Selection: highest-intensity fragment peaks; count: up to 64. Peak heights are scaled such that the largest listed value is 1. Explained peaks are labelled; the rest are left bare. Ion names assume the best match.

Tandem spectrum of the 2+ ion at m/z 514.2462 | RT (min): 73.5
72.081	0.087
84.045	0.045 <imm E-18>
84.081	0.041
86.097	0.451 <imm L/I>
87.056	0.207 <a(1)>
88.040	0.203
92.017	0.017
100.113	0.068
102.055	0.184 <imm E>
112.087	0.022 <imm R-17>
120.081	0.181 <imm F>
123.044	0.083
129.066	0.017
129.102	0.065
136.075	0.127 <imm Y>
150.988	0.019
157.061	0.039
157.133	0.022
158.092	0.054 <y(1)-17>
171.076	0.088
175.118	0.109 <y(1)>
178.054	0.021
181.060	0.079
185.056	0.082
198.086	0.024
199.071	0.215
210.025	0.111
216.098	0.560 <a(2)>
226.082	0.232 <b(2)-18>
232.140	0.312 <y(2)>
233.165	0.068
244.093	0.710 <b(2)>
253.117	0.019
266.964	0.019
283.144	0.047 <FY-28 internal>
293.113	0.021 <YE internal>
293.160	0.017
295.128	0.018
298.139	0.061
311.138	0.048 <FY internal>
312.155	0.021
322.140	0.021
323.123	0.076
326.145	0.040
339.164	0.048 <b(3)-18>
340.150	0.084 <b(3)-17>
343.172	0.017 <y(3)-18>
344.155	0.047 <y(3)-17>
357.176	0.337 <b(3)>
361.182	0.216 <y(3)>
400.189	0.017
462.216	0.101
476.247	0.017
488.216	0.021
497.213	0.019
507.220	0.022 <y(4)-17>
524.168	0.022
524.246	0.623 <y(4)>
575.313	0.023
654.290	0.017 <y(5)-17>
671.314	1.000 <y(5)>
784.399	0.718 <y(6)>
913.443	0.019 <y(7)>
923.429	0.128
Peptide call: NELFYEGR
Estimated confidence: near certain
Alternative assignments: none found
Modified residues: none
Theoretical neutral mass: 1026.4771 Da
Error: +0.8 ppm
Share of listed intensity explained: 76%
Cleavages seen: 7 of 7
Source protein: Bifunctional protein PutA (putA, Q9I5F6)
Residues: 696-703
Neutral mass: 1026.478 Da
Order taken from the database: none

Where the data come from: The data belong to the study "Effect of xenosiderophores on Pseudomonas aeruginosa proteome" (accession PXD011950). Sample source (organism): Pseudomonas aeruginosa PAO1. The study asks how Pseudomonas aeruginosa changes its proteome when it senses siderophores made by other microbes (xenosiderophores). PAO1 was grown under iron starvation with or without different xenosiderophores, and cell lysates were analysed by shotgun proteomics in biological triplicates. Experimental condition: strain: PAO1; material: cell lysate; medium: iron-starvation medium. The proteins were cleaved with trypsin. The experiment used Q Exactive as its mass spectrometer.